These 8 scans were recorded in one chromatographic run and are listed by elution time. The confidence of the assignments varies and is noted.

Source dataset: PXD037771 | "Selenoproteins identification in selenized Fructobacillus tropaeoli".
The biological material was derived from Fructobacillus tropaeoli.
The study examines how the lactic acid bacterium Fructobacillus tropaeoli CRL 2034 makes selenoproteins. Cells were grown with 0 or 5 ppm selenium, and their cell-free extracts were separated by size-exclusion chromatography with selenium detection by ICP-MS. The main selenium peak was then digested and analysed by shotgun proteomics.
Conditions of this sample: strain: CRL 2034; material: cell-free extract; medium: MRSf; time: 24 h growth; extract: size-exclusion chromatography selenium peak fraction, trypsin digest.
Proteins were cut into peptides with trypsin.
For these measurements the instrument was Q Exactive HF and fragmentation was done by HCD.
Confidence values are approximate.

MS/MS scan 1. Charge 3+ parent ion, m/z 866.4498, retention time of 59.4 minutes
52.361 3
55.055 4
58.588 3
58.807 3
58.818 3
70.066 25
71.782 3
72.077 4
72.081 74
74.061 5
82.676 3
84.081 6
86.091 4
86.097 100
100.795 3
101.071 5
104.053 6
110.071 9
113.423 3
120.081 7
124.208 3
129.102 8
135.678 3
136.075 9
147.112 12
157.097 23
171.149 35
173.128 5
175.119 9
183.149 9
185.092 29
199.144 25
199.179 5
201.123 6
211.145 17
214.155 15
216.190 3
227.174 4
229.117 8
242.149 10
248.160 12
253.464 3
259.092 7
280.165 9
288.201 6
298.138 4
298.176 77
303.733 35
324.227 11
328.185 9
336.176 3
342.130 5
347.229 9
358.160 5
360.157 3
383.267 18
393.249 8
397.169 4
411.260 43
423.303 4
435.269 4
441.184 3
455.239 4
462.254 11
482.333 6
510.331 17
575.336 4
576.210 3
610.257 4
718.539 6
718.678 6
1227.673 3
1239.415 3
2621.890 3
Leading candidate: SPLLVGVSDHGNVVTSDAAAMIDVTK with an M+1 precursor
Assignment confidence: 90%
Chemical formula: C111H186N30O39S; Explained intensity: 75%; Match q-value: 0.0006; Order not shown by the fragments: S1-P2, G6-M21
Peak identities:
- imm. P, 70.07
- imm. V, 72.08
- y1++, 74.06
- imm. K-NH3, 84.08
- imm. L/I, 86.10
- imm. M, 104.05
- imm. H, 110.07
- y1-H2O+, 129.10
- y1+, 147.11
- a2+, 157.10
- int(VV-CO), 171.15
- int(VT-CO), 173.13
- int(PL-CO), 183.15
- b2+, 185.09
- int(VV), 199.14
- int(LL-CO), 199.18
- int(VT), 201.12
- int(PL), 211.15
- int(LL), 227.17
- int(ID), 229.12
- y2+, 248.16
- b3-H2O+, 280.17
- b3+, 298.18
- int(PLL), 324.23
- int(IDV), 328.19
- y3+, 347.23
- int(MID), 360.16
- a4+, 383.27
- b4-H2O+, 393.25
- b4+, 411.26
- y4+, 462.25
- a5+, 482.33
- b5+, 510.33
- y5+, 575.34

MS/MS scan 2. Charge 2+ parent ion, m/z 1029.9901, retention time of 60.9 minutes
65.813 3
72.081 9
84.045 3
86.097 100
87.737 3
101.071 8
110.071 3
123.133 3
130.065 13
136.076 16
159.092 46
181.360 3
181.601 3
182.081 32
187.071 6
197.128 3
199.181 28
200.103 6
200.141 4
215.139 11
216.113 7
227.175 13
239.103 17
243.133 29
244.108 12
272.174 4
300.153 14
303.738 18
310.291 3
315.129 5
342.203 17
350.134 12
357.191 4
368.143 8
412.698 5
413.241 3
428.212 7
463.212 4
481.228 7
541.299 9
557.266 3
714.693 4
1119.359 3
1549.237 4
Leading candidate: ILDAQLSEHQAEGWLEGY
Assignment confidence: 90%
Chemical formula: C92H135N23O31; Explained intensity: 82%; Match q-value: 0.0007; Taxon: Fructobacillus tropaeoli; Order not shown by the fragments: L6-W14
Peak identities:
- imm. E-H2O, 84.05
- imm. L/I, 86.10
- imm. Q, 101.07
- imm. H, 110.07
- imm. Y, 136.08
- imm. W, 159.09
- y1+, 182.08
- int(DA), 187.07
- a2+, 199.18
- int(AQ), 200.10
- int(LE-CO), 215.14
- int(GW-CO), 216.11
- b2+, 227.18
- y2+, 239.10
- int(LE), 243.13
- int(GW), 244.11
- int(LDA), 300.15
- int(DAQ), 315.13
- b3+, 342.20
- y3-H2O+, 350.13
- int(GWL), 357.19
- y3+, 368.14
- b4+, 413.24
- int(LDAQ), 428.21
- y4+, 481.23
- b5+, 541.30

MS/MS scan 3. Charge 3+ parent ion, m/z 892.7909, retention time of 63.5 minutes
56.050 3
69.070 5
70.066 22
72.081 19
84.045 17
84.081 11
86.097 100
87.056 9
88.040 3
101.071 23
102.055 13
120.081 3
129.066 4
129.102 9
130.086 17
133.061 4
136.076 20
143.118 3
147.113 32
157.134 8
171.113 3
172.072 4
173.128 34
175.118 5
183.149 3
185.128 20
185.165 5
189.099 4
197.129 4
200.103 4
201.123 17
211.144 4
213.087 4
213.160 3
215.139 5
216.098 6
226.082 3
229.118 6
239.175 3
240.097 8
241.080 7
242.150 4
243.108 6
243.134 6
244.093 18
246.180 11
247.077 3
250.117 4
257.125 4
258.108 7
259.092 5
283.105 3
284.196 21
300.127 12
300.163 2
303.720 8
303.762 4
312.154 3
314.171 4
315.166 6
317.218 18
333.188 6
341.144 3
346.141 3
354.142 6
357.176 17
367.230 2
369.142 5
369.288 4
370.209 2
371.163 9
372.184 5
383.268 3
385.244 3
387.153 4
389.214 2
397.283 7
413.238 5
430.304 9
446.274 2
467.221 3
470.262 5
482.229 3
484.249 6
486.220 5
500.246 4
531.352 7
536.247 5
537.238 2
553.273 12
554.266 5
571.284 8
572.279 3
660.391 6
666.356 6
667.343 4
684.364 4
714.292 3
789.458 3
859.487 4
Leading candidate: SINGQAIIDQIEEQNYAQETLAVK with an M+1 precursor
Assignment confidence: 98%
Chemical formula: C115H187N31O42; Explained intensity: 76%; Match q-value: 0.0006; Order not shown by the fragments: S1-I2, I8-Y16, A17-Q18
Peak identities:
- imm. V, 72.08
- imm. E-H2O, 84.05
- imm. K-NH3, 84.08
- imm. L/I, 86.10
- imm. N, 87.06
- imm. D, 88.04
- imm. Q, 101.07
- imm. E, 102.06
- y1-H2O+, 129.10
- y1-NH3+, 130.09
- imm. Y, 136.08
- int(AV-CO), 143.12
- y1+, 147.11
- int(AI-CO), 157.13
- int(AV), 171.11
- int(NG), 172.07
- a2+, 173.13
- int(AI), 185.13
- int(TL-H2O), 197.13
- int(QA), 200.10
- b2+, 201.12
- int(TL), 215.14
- int(DQ-CO), 216.10
- int(ID), 229.12
- int(EQ-H2O), 240.10
- int(EE-H2O), 241.08
- int(QI), 242.15
- int(QN), 243.11
- int(IE), 243.13
- int(DQ), 244.09
- y2+, 246.18
- int(GQA), 257.13
- int(EQ), 258.11
- int(EE), 259.09
- int(LAV), 284.20
- b3+, 315.17
- y3+, 317.22
- int(IDQ), 357.18
- int(EEQ-H2O), 369.14
- int(GQAI), 370.21
- b4+, 372.18
- int(TLAV), 385.24
- int(EEQ), 387.15
- int(AIID), 413.24
- y4+, 430.30
- int(IIDQ), 470.26
- int(DQIE), 486.22
- b5+, 500.25
- y5+, 531.35
- b6-H2O+, 553.27
- b6+, 571.28
- y6+, 660.39
- b7-H2O+, 666.36
- b7-NH3+, 667.34
- b7+, 684.36
- y8+, 859.49

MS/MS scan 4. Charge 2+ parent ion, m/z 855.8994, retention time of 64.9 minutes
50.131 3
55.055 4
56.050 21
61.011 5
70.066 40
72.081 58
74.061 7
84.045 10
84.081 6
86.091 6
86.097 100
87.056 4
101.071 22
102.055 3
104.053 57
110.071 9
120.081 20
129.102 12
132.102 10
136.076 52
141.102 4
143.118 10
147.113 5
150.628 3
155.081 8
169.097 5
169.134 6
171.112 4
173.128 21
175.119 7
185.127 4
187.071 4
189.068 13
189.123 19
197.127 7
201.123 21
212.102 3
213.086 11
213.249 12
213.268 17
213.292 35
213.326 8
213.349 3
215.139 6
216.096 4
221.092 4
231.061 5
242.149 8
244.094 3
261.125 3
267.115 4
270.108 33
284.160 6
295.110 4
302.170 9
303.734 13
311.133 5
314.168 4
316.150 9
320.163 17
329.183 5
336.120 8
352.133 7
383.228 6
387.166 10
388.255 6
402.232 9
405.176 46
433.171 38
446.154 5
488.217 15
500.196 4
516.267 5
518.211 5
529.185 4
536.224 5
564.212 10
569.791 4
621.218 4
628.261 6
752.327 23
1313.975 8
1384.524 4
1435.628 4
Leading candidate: TVTVDSDAGIPDGYMGL
Assignment confidence: 80%
Peak identities:
- imm. P, 70.07
- imm. V, 72.08
- a1+, 74.06
- imm. L/I, 86.10
- imm. M, 104.05
- y1+, 132.10
- imm. Y, 136.08
- y2-H2O+, 171.11
- a2+, 173.13
- int(DA), 187.07
- int(MG), 189.07
- y2+, 189.12
- b2+, 201.12
- int(PD), 213.09
- int(GY), 221.09
- int(AGI), 242.15
- int(DAG), 244.09
- int(YM-CO), 267.12
- int(PDG), 270.11
- b3-H2O+, 284.16
- int(YM), 295.11
- b3+, 302.17
- int(TVD), 316.15
- y3+, 320.16
- int(DGY), 336.12
- int(GYM), 352.13
- b4-H2O+, 383.23
- int(PDGY), 433.17
- b5+, 516.27
- int(PDGYM), 564.21
- y7+, 752.33

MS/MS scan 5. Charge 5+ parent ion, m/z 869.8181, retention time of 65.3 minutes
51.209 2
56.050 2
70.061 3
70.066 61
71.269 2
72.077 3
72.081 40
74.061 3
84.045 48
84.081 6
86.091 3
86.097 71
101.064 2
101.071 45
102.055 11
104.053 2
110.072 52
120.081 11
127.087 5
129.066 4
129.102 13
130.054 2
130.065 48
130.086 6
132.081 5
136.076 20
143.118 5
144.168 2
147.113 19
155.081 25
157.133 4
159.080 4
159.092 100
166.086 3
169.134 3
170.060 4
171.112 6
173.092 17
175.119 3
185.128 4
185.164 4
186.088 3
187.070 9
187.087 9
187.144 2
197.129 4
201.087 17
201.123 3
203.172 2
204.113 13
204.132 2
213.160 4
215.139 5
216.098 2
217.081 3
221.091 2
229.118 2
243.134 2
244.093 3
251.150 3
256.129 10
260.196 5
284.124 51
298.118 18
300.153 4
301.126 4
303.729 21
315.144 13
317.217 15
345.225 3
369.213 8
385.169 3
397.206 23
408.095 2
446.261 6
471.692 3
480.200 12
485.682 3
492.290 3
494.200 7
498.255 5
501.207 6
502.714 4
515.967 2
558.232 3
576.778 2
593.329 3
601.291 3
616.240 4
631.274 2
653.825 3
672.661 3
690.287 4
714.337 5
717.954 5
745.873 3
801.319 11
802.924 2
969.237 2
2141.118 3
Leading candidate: AEYHDGQWQPGELTTDSTIHLSESAVALHYGQEVFEGLK with an M+2 precursor
Assignment confidence: 90%
Chemical formula: C193H284N50O65; Explained intensity: 75%; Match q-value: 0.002; Order not shown by the fragments: A1-E2, Y3-H4, G6-Q7, P10-V26, A27-L28, H29-V34
Peak identities:
- imm. P, 70.07
- imm. V, 72.08
- y1++, 74.06
- imm. E-H2O, 84.05
- imm. K-NH3, 84.08
- imm. L/I, 86.10
- imm. Q, 101.07
- imm. E, 102.06
- imm. H, 110.07
- imm. F, 120.08
- int(PG-CO), 127.09
- y1-H2O+, 129.10
- y1-NH3+, 130.09
- imm. Y, 136.08
- int(AV-CO), 143.12
- y1+, 147.11
- int(PG), 155.08
- int(AL-CO), 157.13
- imm. W, 159.09
- int(AV), 171.11
- a2+, 173.09
- int(AL), 185.13
- int(GQ), 186.09
- int(GE), 187.07
- int(LT-CO), 187.14
- int(LT-H2O), 197.13
- b2+, 201.09
- int(LS), 201.12
- int(LT), 215.14
- int(TD), 217.08
- int(YG), 221.09
- int(EV), 229.12
- int(EL), 243.13
- int(IH), 251.15
- y2+, 260.20
- int(PGE), 284.12
- int(GEL), 300.15
- int(QW), 315.14
- y3+, 317.22
- int(PGEL), 397.21
- y4+, 446.26
- b8-NH3++, 485.68
- b8++, 494.20
- int(PGELT), 498.26
- b4+, 501.21
- b9++, 558.23
- y10-NH3++, 576.78
- y5+, 593.33
- b5+, 616.24
- y11++, 653.83
- y13++, 745.87
- b7+, 801.32

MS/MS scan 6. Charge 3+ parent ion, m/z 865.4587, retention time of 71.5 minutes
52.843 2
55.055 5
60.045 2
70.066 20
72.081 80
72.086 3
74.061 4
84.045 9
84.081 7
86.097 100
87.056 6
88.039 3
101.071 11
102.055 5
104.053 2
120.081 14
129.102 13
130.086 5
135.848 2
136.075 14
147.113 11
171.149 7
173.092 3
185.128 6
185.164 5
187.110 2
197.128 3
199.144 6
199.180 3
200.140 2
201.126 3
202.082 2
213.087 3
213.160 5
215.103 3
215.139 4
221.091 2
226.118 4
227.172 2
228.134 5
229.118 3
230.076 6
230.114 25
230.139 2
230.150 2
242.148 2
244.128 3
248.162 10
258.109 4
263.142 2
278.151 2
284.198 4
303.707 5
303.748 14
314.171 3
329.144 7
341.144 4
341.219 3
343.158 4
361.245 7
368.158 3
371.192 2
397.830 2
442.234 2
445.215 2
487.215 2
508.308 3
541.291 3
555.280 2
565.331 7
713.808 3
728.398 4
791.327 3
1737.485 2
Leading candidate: DKDQQEQLVVDNLLVQYGFLTK with an M+1 precursor
Assignment confidence: 90%
Chemical formula: C116H185N29O38; Explained intensity: 80%; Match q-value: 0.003; Taxon: Fructobacillus tropaeoli; Order not shown by the fragments: D1-K2, D3-Q4, Q5-Q16
Peak identities:
- imm. V, 72.08
- y1++, 74.06
- imm. E-H2O, 84.05
- imm. K-NH3, 84.08
- imm. L/I, 86.10
- imm. N, 87.06
- a1+, 88.04
- imm. Q, 101.07
- imm. E, 102.06
- imm. F, 120.08
- y1-H2O+, 129.10
- y1-NH3+, 130.09
- imm. Y, 136.08
- y1+, 147.11
- int(VV-CO), 171.15
- int(LV-CO), 185.16
- int(VD-CO), 187.11
- int(LT-H2O), 197.13
- int(VV), 199.14
- int(NL-CO), 200.14
- int(DN-CO), 202.08
- int(LV), 213.16
- int(VD), 215.10
- int(LT), 215.14
- int(YG), 221.09
- b2-H2O+, 226.12
- int(NL), 228.13
- int(DN), 230.08
- int(QE-CO), 230.11
- y2-H2O+, 230.15
- int(QL), 242.15
- b2+, 244.13
- y2+, 248.16
- int(QE), 258.11
- int(VVD), 314.17
- int(VDN), 329.14
- b3-H2O+, 341.14
- int(QLV), 341.22
- int(DNL), 343.16
- y3+, 361.25
- int(YGF), 368.16
- int(EQL), 371.19
- b4+, 487.22
- y4+, 508.31
- y5+, 565.33
- y6+, 728.40

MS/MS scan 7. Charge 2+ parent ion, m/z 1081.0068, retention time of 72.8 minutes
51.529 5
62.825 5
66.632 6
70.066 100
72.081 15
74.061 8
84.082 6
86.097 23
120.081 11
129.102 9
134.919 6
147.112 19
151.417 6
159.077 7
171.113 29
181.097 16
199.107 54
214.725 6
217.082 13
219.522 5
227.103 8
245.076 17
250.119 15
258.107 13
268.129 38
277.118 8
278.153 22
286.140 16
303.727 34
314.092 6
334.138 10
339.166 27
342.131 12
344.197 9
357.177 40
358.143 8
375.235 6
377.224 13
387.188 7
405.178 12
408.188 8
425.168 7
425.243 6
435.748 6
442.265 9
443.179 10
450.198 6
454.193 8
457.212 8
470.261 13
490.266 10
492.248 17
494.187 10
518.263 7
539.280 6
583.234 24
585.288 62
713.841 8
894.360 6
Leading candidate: DEPTSALDPEMVGDVLDVMK
Assignment confidence: 90%
Chemical formula: C91H149N21O35S2; Explained intensity: 56%; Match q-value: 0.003; Taxon: Fructobacillus tropaeoli; Order not shown by the fragments: D1-E2, S5-L16
Peak identities:
- imm. P, 70.07
- imm. V, 72.08
- imm. T, 74.06
- imm. K-NH3, 84.08
- imm. L/I, 86.10
- y1-H2O+, 129.10
- y1+, 147.11
- a2+, 217.08
- b2+, 245.08
- int(PTS-H2O), 268.13
- y2+, 278.15
- int(PTS), 286.14
- b3+, 342.13
- int(PTSA), 357.18
- int(PEM), 358.14
- y3+, 377.22
- int(SALD), 387.19
- b4-H2O+, 425.17
- b4+, 443.18
- int(PEMV), 457.21
- int(PTSAL), 470.26
- y4+, 492.25
- b6-H2O+, 583.23
- int(PTSALD), 585.29

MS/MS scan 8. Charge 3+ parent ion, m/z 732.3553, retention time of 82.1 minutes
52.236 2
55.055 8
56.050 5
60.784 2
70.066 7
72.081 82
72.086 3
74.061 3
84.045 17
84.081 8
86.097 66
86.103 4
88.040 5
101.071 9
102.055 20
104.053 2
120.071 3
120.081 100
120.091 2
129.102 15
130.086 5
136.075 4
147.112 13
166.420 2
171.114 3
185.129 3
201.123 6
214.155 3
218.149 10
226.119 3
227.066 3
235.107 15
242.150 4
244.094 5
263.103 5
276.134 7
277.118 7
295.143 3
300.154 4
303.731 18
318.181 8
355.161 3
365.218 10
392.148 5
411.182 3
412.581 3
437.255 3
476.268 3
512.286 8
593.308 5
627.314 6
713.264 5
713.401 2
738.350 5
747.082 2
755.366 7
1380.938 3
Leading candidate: LGFFQIADFEDGVQDFFAK with an M+1 precursor
Assignment confidence: 99%
Chemical formula: C105H144N22O30; Explained intensity: 83%; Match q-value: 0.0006; Taxon: Fructobacillus tropaeoli; Order not shown by the fragments: L1-G2, F4-Q5, I6-V13
Peak identities:
- imm. V, 72.08
- y1++, 74.06
- imm. E-H2O, 84.05
- imm. K-NH3, 84.08
- imm. L/I, 86.10
- imm. D, 88.04
- imm. Q, 101.07
- imm. E, 102.06
- imm. F, 120.08
- y1-H2O+, 129.10
- y1-NH3+, 130.09
- y1+, 147.11
- b2+, 171.11
- int(IA), 185.13
- y2-NH3+, 201.12
- int(QI-CO), 214.16
- y2+, 218.15
- int(DF-CO), 235.11
- int(QI), 242.15
- int(QD), 244.09
- int(DF), 263.10
- int(FQ), 276.13
- int(FE), 277.12
- int(FF), 295.14
- int(IAD), 300.15
- b3+, 318.18
- y3+, 365.22
- int(DFE), 392.15
- y4+, 512.29
- b5+, 593.31
- y5+, 627.31
- y6-NH3+, 738.35
- y6+, 755.37